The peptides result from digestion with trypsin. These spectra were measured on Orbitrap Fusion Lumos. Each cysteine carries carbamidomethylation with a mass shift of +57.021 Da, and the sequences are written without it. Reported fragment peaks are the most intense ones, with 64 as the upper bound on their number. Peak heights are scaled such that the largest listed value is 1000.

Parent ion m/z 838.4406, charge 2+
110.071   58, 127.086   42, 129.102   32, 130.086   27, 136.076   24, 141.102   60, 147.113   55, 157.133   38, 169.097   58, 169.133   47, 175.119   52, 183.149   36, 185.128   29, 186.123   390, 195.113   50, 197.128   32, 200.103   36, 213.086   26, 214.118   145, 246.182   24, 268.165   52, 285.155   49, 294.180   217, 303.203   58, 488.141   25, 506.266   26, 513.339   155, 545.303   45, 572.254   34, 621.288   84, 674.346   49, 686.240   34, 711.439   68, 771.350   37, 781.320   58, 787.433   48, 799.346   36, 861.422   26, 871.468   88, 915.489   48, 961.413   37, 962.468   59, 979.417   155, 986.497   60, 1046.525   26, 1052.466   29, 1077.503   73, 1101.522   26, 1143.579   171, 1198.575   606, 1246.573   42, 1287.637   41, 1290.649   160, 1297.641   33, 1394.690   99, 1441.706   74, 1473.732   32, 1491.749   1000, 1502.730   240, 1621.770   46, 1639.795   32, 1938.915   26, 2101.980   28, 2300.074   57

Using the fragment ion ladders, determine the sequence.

The precursor m/z of 838.4406 at charge 2+ translates to a neutral mass of 1674.867 Da.

y series | from C-terminus | start H2O + H+ (19.018):
y1 147.113: +128.095 = K
y2 246.182: +99.069 = V
y3 303.203: +57.021 = G
y5 513.339: +210.136 = maybe L/I + P; order not shown
y7 711.439: +198.100 = maybe P + T; order not shown
y8 871.468: +160.029 = C(+57.02)
y9 986.497: +115.029 = D
y10 1101.522: +115.025 = D
y11 1198.575: +97.053 = P
y12 1297.641: +99.066 = V
y13 1394.690: +97.049 = P
y14 1491.749: +97.059 = P
MH+ exceeds the last y ion by 184.12, corresponding to maybe A + L/I; order not shown

That gives {184.12}PPVPDDC{198.100}{210.136}GVK; these steps do not settle the rest.

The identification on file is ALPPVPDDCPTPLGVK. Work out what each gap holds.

184.12: AL, 184.121 by calculation
198.100: PT, 198.100 by calculation
210.136: PL, 210.137 by calculation
The whole peptide comes to 1674.865 Da, against 1674.867 measured.

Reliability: almost certain
Peaks accounted for: 129.102 -> y1-H2O | 130.086 -> y1-NH3 | 147.113 -> y1 | 157.133 -> a2 | 169.133 -> internal PV-CO | 185.128 -> b2 | 195.113 -> internal PP | 197.128 -> internal PV | 213.086 -> internal PD | 246.182 -> y2 | 268.165 -> internal PLG | 294.180 -> internal PPV | 303.203 -> y3 | 488.141 -> internal PDDC | 513.339 -> y5 | 621.288 -> internal PPVPDD | 686.240 -> internal PDDCPT | 711.439 -> y7 | 871.468 -> y8 | 986.497 -> y9 | 1101.522 -> y10 | 1198.575 -> y11 | 1297.641 -> y12 | 1394.690 -> y13 | 1473.732 -> y14-H2O | 1491.749 -> y14